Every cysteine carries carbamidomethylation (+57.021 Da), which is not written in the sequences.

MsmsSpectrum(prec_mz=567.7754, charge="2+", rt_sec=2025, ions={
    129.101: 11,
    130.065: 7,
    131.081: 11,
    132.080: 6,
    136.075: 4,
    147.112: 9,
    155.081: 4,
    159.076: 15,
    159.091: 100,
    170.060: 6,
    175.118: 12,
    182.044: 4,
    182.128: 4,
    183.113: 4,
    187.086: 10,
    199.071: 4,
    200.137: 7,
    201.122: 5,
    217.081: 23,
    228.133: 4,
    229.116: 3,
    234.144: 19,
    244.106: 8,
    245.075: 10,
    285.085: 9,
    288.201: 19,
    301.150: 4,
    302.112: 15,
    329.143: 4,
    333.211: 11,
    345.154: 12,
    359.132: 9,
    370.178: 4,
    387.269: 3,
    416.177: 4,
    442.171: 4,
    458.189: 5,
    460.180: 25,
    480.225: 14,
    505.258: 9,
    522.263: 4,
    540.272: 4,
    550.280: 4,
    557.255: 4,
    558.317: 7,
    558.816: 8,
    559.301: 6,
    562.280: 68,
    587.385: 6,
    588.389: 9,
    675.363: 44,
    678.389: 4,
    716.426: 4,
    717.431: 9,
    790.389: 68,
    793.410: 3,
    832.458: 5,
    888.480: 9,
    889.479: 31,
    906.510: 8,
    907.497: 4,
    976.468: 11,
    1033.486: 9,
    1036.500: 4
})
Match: TGWDIGGDVSK
P(correct): 99%
Mods: none
Formula: C49H75N13O18
Matched intensity: 63%
Protein match: Endoribonuclease dcr-1 (dcr-1, P34529)
Location: 1523-1533
Taxon: Caenorhabditis elegans
Stretches of unproven order: G7-D8
Peak annotations: y1-18 (129.10), a2 (131.08), y1 (147.11), b2 (159.08), Imm-W (159.09), internal DI-28 (201.12), internal IGG (228.13), internal DI (229.12), y2 (234.14), internal GW (244.11), internal WD (302.11), internal GGDV (329.14), y3 (333.21), b3 (345.15), internal GWD (359.13), b4-18 (442.17), b4 (460.18), y9-17^2 (480.23), y5 (505.26), y6 (562.28), y7 (675.36), y8 (790.39), y9 (976.47), y10 (1033.49)

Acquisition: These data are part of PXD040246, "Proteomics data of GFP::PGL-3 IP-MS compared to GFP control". The sample analysed here came from Caenorhabditis elegans. Recorded for this sample: material: embryos; treatment: heat stress (26 °C); extract: GFP-Trap immunoprecipitation. Enzymatic digestion was performed using trypsin. Run on Orbitrap Exploris 480, fragmented with HCD.